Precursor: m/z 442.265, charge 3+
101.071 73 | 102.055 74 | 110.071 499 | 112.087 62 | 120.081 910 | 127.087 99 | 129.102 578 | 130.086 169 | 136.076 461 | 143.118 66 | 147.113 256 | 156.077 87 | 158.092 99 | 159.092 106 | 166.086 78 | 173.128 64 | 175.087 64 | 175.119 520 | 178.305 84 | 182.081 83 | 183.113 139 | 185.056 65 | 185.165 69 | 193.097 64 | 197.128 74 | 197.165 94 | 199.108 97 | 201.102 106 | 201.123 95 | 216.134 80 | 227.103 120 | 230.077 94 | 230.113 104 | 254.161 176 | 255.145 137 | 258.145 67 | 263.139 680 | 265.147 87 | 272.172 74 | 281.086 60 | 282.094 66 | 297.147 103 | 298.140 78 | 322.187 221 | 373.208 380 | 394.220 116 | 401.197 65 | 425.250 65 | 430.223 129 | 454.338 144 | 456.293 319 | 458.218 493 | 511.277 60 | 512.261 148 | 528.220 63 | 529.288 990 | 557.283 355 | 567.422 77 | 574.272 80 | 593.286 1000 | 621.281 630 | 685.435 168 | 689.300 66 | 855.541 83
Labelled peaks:
m/z 147.11: y1
m/z 373.21: y3
m/z 454.34: b4
m/z 567.42: b5
m/z 129.10: y1-H2O
m/z 130.09: y1-NH3
m/z 258.15: y2-H2O
m/z 101.07: Q immonium
m/z 102.06: E immonium
Matches:
* KLVLLAEGQPEK: high
Formula: C60H105N15O18; Theoretical neutral mass: 1323.7762 Da; Intensity explained: 14%; Bonds covered: 4 of 11; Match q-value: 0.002; Protein's organism: Scylla paramamosain

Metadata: This one is from Scylla paramamosain. enzyme=trypsin. Which instrument and fragmentation? Orbitrap Fusion Lumos and HCD.